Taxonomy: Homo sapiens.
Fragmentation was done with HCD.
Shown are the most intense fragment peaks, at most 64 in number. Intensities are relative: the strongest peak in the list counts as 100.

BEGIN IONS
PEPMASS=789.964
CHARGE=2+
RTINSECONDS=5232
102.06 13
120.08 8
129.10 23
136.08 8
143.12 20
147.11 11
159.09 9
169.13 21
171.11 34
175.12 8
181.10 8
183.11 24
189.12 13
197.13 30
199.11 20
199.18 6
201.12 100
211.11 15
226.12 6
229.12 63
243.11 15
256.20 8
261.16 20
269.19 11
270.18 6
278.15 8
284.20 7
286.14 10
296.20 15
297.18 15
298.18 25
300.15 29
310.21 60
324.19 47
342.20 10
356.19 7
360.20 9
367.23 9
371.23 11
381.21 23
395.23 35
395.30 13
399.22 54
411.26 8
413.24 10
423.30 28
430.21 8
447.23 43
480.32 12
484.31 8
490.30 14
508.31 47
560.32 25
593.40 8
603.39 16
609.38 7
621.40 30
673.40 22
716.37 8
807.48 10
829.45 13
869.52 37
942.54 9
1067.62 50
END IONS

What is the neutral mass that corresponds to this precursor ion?
It is 1577.913 Da, since (m/z − 1.00728) × 2 gives that value.

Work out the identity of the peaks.
147.11,y(1) +K
261.16,y(2) +N
447.23,y(3) +W
560.32,y(4) +I
673.40,y(5) +L
869.52,y(7) +PV
1067.62,y(9) +PT
229.12,b(2) +EV
342.20,b(3) +I
399.22,b(4) +G
129.10,y(1)-H2O
430.21,y(3)-NH3
211.11,b(2)-H2O
324.19,b(3)-H2O
381.21,b(4)-H2O
102.06,a(1)
201.12,a(2)
371.23,a(4)
143.12,internal-IG-CO
169.13,internal-PV-CO
171.11,internal-IG
181.10,internal-PT-H2O
197.13,internal-PV
199.11,internal-PT
270.18,internal-VIG
284.20,internal-IGI
298.18,internal-TPV
310.21,internal-PVL
395.23,internal-PTPV
411.26,internal-TPVL
423.30,internal-PVLI
508.31,internal-PTPVL
609.38,internal-PVLIW
621.40,internal-PTPVLI
159.09,Imm-W

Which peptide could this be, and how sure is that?
EVIGIPTPVLIWNK (confidence 99%)
Likely also present: NQILNLTTDNANILLQIDNAR/3 at m/z 789.76, with y(1) 175.12, b(2) 243.11, b(3) 356.19, y(3) 360.20, y(6) 716.37, y(7) 829.45, y(8) 942.54